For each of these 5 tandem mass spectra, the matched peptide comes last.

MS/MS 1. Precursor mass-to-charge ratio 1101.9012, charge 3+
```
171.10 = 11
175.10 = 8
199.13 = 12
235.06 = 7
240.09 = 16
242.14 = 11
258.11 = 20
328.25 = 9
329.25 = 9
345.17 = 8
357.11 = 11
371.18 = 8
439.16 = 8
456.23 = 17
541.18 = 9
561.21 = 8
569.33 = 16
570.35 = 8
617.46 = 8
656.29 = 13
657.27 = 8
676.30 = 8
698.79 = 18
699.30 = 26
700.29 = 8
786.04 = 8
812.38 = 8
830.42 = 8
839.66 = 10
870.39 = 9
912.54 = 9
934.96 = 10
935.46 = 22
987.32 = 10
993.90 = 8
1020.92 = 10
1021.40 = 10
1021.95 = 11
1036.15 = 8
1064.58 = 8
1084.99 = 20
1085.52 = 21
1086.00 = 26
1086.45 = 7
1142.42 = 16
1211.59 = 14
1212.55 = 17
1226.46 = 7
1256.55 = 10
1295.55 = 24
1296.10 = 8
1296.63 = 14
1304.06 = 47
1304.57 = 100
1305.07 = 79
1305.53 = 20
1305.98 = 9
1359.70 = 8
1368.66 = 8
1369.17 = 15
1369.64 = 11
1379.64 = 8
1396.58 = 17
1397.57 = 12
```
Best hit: VVEQLKPLLDKGDMIIDGGNSLYEDTERR
ID confidence: 99%
Identified fragments:
```
171.10 = 11 (a2)
175.10 = 8 (y1)
199.13 = 12 (b2)
235.06 = 7 (none)
240.09 = 16 (none)
242.14 = 11 (none)
258.11 = 20 (none)
328.25 = 9 (b3)
329.25 = 9 (none)
345.17 = 8 (none)
357.11 = 11 (none)
371.18 = 8 (none)
439.16 = 8 (b4-NH3)
456.23 = 17 (b4)
541.18 = 9 (none)
561.21 = 8 (y4)
569.33 = 16 (b5)
570.35 = 8 (none)
617.46 = 8 (none)
656.29 = 13 (none)
657.27 = 8 (none)
676.30 = 8 (y5)
698.79 = 18 (y12++)
699.30 = 26 (none)
700.29 = 8 (none)
786.04 = 8 (none)
812.38 = 8 (none)
830.42 = 8 (none)
839.66 = 10 (none)
870.39 = 9 (none)
912.54 = 9 (y24+++)
934.96 = 10 (y16++)
935.46 = 22 (none)
987.32 = 10 (none)
993.90 = 8 (none)
1020.92 = 10 (y18++)
1021.40 = 10 (none)
1021.95 = 11 (none)
1036.15 = 8 (y27+++)
1064.58 = 8 (y8-NH3)
1084.99 = 20 (none)
1085.52 = 21 (y19++)
1086.00 = 26 (none)
1086.45 = 7 (none)
1142.42 = 16 (y20++)
1211.59 = 14 (none)
1212.55 = 17 (none)
1226.46 = 7 (none)
1256.55 = 10 (none)
1295.55 = 24 (none)
1296.10 = 8 (none)
1296.63 = 14 (none)
1304.06 = 47 (none)
1304.57 = 100 (y23++)
1305.07 = 79 (none)
1305.53 = 20 (none)
1305.98 = 9 (none)
1359.70 = 8 (none)
1368.66 = 8 (y24++)
1369.17 = 15 (none)
1369.64 = 11 (none)
1379.64 = 8 (y12-NH3)
1396.58 = 17 (y12)
1397.57 = 12 (y12 isotope)
```

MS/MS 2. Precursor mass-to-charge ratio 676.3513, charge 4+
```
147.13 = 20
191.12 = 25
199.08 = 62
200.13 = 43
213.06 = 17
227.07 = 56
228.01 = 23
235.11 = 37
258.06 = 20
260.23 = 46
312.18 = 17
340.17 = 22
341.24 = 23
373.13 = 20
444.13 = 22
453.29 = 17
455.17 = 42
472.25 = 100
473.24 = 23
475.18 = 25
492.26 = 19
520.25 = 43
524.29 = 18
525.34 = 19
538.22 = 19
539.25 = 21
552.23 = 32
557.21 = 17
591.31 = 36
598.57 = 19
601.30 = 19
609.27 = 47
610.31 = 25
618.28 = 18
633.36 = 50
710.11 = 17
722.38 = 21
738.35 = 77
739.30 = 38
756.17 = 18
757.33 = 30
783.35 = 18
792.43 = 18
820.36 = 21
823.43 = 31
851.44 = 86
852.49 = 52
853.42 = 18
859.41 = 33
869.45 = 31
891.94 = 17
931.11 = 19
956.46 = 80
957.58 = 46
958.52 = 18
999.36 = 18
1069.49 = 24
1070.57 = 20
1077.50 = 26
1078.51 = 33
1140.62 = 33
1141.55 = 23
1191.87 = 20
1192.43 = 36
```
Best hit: AFPHVGELPEIDEQALSFIHPDIK
ID confidence: 99%
Identified fragments:
```
147.13 = 20 (y1)
191.12 = 25 (a2)
199.08 = 62 (none)
200.13 = 43 (none)
213.06 = 17 (none)
227.07 = 56 (b4++)
228.01 = 23 (none)
235.11 = 37 (none)
258.06 = 20 (none)
260.23 = 46 (y2)
312.18 = 17 (none)
340.17 = 22 (none)
341.24 = 23 (none)
373.13 = 20 (none)
444.13 = 22 (none)
453.29 = 17 (b4)
455.17 = 42 (none)
472.25 = 100 (y4)
473.24 = 23 (y4 isotope)
475.18 = 25 (b9++)
492.26 = 19 (none)
520.25 = 43 (none)
524.29 = 18 (a5)
525.34 = 19 (none)
538.22 = 19 (none)
539.25 = 21 (b10++)
552.23 = 32 (b5)
557.21 = 17 (none)
591.31 = 36 (b6-H2O or y5-H2O)
598.57 = 19 (none)
601.30 = 19 (none)
609.27 = 47 (y5 or b6)
610.31 = 25 (none)
618.28 = 18 (y16+++)
633.36 = 50 (none)
710.11 = 17 (none)
722.38 = 21 (y6)
738.35 = 77 (b7)
739.30 = 38 (b7 isotope)
756.17 = 18 (none)
757.33 = 30 (y13++)
783.35 = 18 (none)
792.43 = 18 (none)
820.36 = 21 (none)
823.43 = 31 (none)
851.44 = 86 (b8)
852.49 = 52 (b8 isotope)
853.42 = 18 (none)
859.41 = 33 (none)
869.45 = 31 (y7)
891.94 = 17 (none)
931.11 = 19 (none)
956.46 = 80 (y8)
957.58 = 46 (y8 isotope)
958.52 = 18 (none)
999.36 = 18 (none)
1069.49 = 24 (y9)
1070.57 = 20 (y9 isotope)
1077.50 = 26 (b10)
1078.51 = 33 (none)
1140.62 = 33 (y10)
1141.55 = 23 (y10 isotope)
1191.87 = 20 (none)
1192.43 = 36 (none)
```

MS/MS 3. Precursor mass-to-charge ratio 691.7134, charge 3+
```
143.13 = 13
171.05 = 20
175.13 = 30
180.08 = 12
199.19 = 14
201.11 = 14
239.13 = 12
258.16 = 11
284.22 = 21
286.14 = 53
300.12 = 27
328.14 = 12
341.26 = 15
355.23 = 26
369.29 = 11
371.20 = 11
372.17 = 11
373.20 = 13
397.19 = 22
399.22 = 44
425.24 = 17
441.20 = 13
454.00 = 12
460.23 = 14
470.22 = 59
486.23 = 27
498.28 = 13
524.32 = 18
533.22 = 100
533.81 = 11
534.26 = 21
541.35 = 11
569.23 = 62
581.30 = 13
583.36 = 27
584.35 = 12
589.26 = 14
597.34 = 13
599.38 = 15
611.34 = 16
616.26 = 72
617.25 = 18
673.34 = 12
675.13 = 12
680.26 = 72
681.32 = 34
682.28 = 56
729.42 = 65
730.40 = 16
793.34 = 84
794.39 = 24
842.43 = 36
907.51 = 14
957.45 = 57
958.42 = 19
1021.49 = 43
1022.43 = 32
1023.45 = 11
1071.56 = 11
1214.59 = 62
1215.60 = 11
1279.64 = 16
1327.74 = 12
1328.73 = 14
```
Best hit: VADLVAILGSIDIIM[Oxidation]GSVDR
ID confidence: 99%
Identified fragments:
```
143.13 = 13 (a2)
171.05 = 20 (b2)
175.13 = 30 (y1)
180.08 = 12 (none)
199.19 = 14 (none)
201.11 = 14 (none)
239.13 = 12 (none)
258.16 = 11 (none)
284.22 = 21 (none)
286.14 = 53 (b3)
300.12 = 27 (none)
328.14 = 12 (none)
341.26 = 15 (none)
355.23 = 26 (none)
369.29 = 11 (none)
371.20 = 11 (y3-H2O or a4)
372.17 = 11 (none)
373.20 = 13 (none)
397.19 = 22 (y7++)
399.22 = 44 (b4)
425.24 = 17 (none)
441.20 = 13 (none)
454.00 = 12 (none)
460.23 = 14 (none)
470.22 = 59 (b10++)
486.23 = 27 (none)
498.28 = 13 (b5)
524.32 = 18 (none)
533.22 = 100 (y5)
533.81 = 11 (none)
534.26 = 21 (none)
541.35 = 11 (none)
569.23 = 62 (b6)
581.30 = 13 (none)
583.36 = 27 (none)
584.35 = 12 (none)
589.26 = 14 (none)
597.34 = 13 (none)
599.38 = 15 (none)
611.34 = 16 (y11++)
616.26 = 72 (none)
617.25 = 18 (none)
673.34 = 12 (none)
675.13 = 12 (none)
680.26 = 72 (y6)
681.32 = 34 (y6 isotope)
682.28 = 56 (b7)
729.42 = 65 (none)
730.40 = 16 (none)
793.34 = 84 (y7)
794.39 = 24 (y7 isotope)
842.43 = 36 (none)
907.51 = 14 (none)
957.45 = 57 (none)
958.42 = 19 (none)
1021.49 = 43 (y9)
1022.43 = 32 (y9 isotope)
1023.45 = 11 (none)
1071.56 = 11 (none)
1214.59 = 62 (none)
1215.60 = 11 (none)
1279.64 = 16 (none)
1327.74 = 12 (none)
1328.73 = 14 (none)
```

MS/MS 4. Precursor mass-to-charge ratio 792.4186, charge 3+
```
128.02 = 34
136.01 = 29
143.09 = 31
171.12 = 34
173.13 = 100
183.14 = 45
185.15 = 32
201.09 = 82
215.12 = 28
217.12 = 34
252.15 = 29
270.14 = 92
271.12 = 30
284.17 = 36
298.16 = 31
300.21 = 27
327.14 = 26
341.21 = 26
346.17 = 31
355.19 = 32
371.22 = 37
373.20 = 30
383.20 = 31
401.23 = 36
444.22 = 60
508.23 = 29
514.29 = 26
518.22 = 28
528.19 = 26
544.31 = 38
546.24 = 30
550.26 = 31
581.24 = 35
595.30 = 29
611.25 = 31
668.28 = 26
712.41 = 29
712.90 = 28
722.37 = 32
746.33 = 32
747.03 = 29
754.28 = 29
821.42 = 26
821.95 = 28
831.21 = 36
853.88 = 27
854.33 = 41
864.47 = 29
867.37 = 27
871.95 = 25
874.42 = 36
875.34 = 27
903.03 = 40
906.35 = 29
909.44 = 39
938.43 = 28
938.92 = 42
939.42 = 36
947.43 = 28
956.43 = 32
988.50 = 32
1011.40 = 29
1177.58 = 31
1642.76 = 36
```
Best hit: VTSIVAVSEFTDDKYLVM[Oxidation]LTK
ID confidence: 90%
Identified fragments:
```
128.02 = 34 (none)
136.01 = 29 (Imm-Y)
143.09 = 31 (none)
171.12 = 34 (none)
173.13 = 100 (a2)
183.14 = 45 (b2-H2O)
185.15 = 32 (none)
201.09 = 82 (b2)
215.12 = 28 (none)
217.12 = 34 (none)
252.15 = 29 (none)
270.14 = 92 (b3-H2O)
271.12 = 30 (none)
284.17 = 36 (none)
298.16 = 31 (none)
300.21 = 27 (none)
327.14 = 26 (none)
341.21 = 26 (none)
346.17 = 31 (none)
355.19 = 32 (none)
371.22 = 37 (none)
373.20 = 30 (none)
383.20 = 31 (b4-H2O)
401.23 = 36 (b4)
444.22 = 60 (none)
508.23 = 29 (y4)
514.29 = 26 (none)
518.22 = 28 (none)
528.19 = 26 (none)
544.31 = 38 (none)
546.24 = 30 (none)
550.26 = 31 (none)
581.24 = 35 (none)
595.30 = 29 (none)
611.25 = 31 (none)
668.28 = 26 (none)
712.41 = 29 (none)
712.90 = 28 (none)
722.37 = 32 (none)
746.33 = 32 (none)
747.03 = 29 (b14++)
754.28 = 29 (none)
821.42 = 26 (none)
821.95 = 28 (none)
831.21 = 36 (none)
853.88 = 27 (y14++)
854.33 = 41 (none)
864.47 = 29 (none)
867.37 = 27 (none)
871.95 = 25 (none)
874.42 = 36 (none)
875.34 = 27 (none)
903.03 = 40 (y15++)
906.35 = 29 (none)
909.44 = 39 (none)
938.43 = 28 (none)
938.92 = 42 (y16++)
939.42 = 36 (none)
947.43 = 28 (none)
956.43 = 32 (none)
988.50 = 32 (y17++)
1011.40 = 29 (y8)
1177.58 = 31 (none)
1642.76 = 36 (none)
```

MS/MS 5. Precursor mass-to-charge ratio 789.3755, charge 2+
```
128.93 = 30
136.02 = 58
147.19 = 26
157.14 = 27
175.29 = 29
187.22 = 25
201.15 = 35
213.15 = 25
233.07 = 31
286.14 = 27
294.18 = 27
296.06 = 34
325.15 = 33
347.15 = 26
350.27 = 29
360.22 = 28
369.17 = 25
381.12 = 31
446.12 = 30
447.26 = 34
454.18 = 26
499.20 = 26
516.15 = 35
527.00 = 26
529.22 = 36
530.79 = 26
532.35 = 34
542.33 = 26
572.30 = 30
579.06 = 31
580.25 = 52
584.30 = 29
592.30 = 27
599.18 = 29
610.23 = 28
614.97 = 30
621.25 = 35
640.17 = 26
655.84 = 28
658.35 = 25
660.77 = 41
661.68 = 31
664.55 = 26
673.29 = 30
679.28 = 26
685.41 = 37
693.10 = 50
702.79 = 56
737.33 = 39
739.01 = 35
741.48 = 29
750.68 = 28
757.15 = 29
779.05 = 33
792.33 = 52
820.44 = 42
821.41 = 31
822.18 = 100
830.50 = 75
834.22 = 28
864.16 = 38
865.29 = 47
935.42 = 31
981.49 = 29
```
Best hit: YGC[Carbamidomethyl]YVLHLDYFK
ID confidence: 90%
Identified fragments:
```
128.93 = 30 (y1-H2O)
136.02 = 58 (none)
147.19 = 26 (y1)
157.14 = 27 (none)
175.29 = 29 (none)
187.22 = 25 (none)
201.15 = 35 (none)
213.15 = 25 (none)
233.07 = 31 (none)
286.14 = 27 (none)
294.18 = 27 (y2)
296.06 = 34 (none)
325.15 = 33 (none)
347.15 = 26 (none)
350.27 = 29 (none)
360.22 = 28 (none)
369.17 = 25 (none)
381.12 = 31 (b3)
446.12 = 30 (none)
447.26 = 34 (none)
454.18 = 26 (none)
499.20 = 26 (none)
516.15 = 35 (none)
527.00 = 26 (none)
529.22 = 36 (none)
530.79 = 26 (none)
532.35 = 34 (none)
542.33 = 26 (none)
572.30 = 30 (y4)
579.06 = 31 (none)
580.25 = 52 (none)
584.30 = 29 (none)
592.30 = 27 (none)
599.18 = 29 (y9++)
610.23 = 28 (none)
614.97 = 30 (none)
621.25 = 35 (none)
640.17 = 26 (none)
655.84 = 28 (none)
658.35 = 25 (none)
660.77 = 41 (none)
661.68 = 31 (none)
664.55 = 26 (none)
673.29 = 30 (none)
679.28 = 26 (y10++)
685.41 = 37 (y5)
693.10 = 50 (none)
702.79 = 56 (none)
737.33 = 39 (none)
739.01 = 35 (none)
741.48 = 29 (none)
750.68 = 28 (none)
757.15 = 29 (none)
779.05 = 33 (none)
792.33 = 52 (none)
820.44 = 42 (none)
821.41 = 31 (none)
822.18 = 100 (y6)
830.50 = 75 (none)
834.22 = 28 (none)
864.16 = 38 (none)
865.29 = 47 (none)
935.42 = 31 (y7)
981.49 = 29 (none)
```

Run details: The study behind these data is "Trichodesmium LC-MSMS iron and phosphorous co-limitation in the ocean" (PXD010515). The sample originates from Trichodesmium erythraeum IMS101. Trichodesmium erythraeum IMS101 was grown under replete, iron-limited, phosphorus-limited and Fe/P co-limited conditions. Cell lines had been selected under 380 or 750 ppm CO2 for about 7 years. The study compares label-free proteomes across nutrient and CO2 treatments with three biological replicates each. The sample: strain: IMS101. Protease: trypsin. The measurements were made on Orbitrap Fusion. Fragment tolerance: 0.5 m/z.